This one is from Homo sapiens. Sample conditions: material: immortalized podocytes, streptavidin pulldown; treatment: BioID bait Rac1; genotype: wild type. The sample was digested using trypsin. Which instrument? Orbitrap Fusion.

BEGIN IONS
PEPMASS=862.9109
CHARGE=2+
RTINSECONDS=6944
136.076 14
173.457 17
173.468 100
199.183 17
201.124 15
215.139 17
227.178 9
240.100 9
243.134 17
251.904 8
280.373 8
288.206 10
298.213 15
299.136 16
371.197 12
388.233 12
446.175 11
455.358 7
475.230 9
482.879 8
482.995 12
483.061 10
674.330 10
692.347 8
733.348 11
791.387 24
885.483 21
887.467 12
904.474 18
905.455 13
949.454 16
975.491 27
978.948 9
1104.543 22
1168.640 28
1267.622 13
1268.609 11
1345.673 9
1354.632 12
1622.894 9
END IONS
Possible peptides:
#1 LEQSYEALC(+58.01)ELAAAR 0.99
Calculated mass: 1723.8087 Da; Share of listed intensity explained: 32%; Backbone bonds with an ion: 8 of 14; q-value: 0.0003; Source protein: Spectrin beta chain, non-erythrocytic 2 (SPTBN2, O15020); Neutral mass: 1723.807 Da; Residues the ladder does not order: L1-E2, C9-L11, A12-R15
Assigned peaks: 388.233: y4; 791.387: y7; 904.474: y8; 975.491: y9; 1104.543: y10; 1267.622: y11; 1354.632: y12; 243.134: b2; 371.197: b3; 733.348: y13-NH3^2+; 215.139: a2; 136.076: Y immonium